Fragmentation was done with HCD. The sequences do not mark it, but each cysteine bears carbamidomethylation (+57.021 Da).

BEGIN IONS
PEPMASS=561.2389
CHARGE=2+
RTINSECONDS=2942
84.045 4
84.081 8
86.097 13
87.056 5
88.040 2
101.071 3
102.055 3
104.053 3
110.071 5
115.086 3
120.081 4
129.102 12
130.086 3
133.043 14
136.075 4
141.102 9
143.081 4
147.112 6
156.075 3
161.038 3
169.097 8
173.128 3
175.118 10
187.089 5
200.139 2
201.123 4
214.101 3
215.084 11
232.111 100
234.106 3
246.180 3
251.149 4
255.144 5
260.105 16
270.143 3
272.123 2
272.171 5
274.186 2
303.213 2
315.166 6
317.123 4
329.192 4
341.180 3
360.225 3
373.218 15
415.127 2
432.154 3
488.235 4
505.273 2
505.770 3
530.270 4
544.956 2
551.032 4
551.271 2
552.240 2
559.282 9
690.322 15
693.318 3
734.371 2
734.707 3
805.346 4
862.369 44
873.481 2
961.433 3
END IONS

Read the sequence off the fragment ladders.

In neutral form, the 2+ precursor at m/z 561.2389 has a mass of 1120.463 Da.

Start at 19.018 (water plus a proton) and follow the y series from the C-terminus:
y1 175.118: +156.100 = R
y2 272.171: +97.053 = P
y3 373.218: +101.047 = T
y 559.282: +186.064 = a gap that may be W, or A + D, or E + G (this step gives no order)
y 690.322: +131.040 = M
y 805.346: +115.024 = D
y 862.369: +57.023 = G
y 961.433: +99.064 = V
Beyond the last y ion, up to the whole peptide (MH+): 160.04 = C(+57.02)

b ions in order from the N-terminus, measured from a proton (1.007):
b2 260.105: +259.098 = a gap that may be C(+57.02) + V, or M + Q (this step gives no order)
b3 317.123: +57.018 = G
b4 432.154: +115.031 = D

Partial sequence: CVGDM[186.064]TPR.

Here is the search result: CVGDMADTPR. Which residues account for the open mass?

186.064 = AD (calculated 186.064)
Its calculated mass is 1120.464 Da, and the precursor gives 1120.463.

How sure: 99%
Annotation: y(1) = 175.118, y(2) = 272.171, y(3) = 373.218, y(5) = 559.282, y(6) = 690.322, y(7) = 805.346, y(8) = 862.369, y(9) = 961.433, b(2) = 260.105, b(3) = 317.123, b(4) = 432.154, y(2)-17 = 255.144, a(1) = 133.043, a(2) = 232.111, int VGD = 272.123, D immonium = 88.040, M immonium = 104.053